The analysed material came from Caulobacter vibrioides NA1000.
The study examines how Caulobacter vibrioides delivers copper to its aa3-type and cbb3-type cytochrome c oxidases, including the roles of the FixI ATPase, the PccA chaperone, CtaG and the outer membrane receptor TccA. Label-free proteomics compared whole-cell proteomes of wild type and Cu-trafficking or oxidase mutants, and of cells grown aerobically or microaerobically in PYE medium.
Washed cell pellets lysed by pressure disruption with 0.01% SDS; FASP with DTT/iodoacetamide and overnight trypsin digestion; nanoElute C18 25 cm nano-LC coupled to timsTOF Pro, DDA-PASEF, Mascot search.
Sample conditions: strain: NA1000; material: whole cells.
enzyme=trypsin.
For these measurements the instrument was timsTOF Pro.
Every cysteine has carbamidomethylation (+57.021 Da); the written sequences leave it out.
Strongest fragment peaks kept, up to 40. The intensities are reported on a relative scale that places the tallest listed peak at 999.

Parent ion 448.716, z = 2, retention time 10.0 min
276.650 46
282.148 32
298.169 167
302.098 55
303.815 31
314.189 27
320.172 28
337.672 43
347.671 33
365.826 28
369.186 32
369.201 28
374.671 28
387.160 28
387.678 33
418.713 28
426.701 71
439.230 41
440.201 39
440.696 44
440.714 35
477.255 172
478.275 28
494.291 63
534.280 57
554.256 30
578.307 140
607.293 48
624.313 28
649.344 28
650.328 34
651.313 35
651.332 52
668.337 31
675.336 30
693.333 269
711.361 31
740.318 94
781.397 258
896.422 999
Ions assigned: 298.169 y4++, 302.098 b3, 314.189 y2-NH3, 440.201 precursor-NH3++, 477.255 y3-NH3, 494.291 y3, 578.307 y4-NH3, 693.333 y5-NH3, 781.397 y6, 896.422 precursor
Proposed sequence: DADTYRR - 85%
Theoretical neutral mass: 895.4148 Da | Share of listed intensity explained: 66% | Cleavages seen: 3 of 6 | From protein: HAD superfamily hydrolase (CCNA_02908, A0A0H3CAA1) | Protein positions: 153-159 | Observed mass: 895.417 Da | Order not fixed by the main ion series: A2-D3, Y5-R7